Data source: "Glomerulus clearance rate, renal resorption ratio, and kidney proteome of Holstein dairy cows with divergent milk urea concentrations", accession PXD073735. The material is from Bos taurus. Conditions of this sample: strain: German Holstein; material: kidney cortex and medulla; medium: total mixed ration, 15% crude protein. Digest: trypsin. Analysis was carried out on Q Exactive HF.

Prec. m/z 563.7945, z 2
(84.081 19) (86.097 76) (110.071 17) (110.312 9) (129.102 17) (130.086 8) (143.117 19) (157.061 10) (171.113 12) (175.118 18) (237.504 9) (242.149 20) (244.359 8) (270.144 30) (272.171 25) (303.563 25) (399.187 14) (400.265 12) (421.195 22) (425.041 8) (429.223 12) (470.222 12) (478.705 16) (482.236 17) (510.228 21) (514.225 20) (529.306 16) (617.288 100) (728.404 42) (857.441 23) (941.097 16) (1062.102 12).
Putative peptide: [+27.9949]-QIEAQEKPR
Assignment confidence: fairly confident, 90%
Modifications: formylation on the N-terminus
Elemental formula: C47H79N15O17
Calculated mass: 1125.5778 Da
Peak assignments:
175.118  y1 +R
272.171  y2 +P
400.265  y3 +K
529.306  y4 +E
728.404  y6 +AQ
857.441  y7 +E
429.223  y7²⁺
157.061  b1 +[+27.9949]-Q
270.144  b2 +I
399.187  b3 +E
470.222  b4 +A
242.149  a2
84.081  immonium K-NH3
86.097  immonium L/I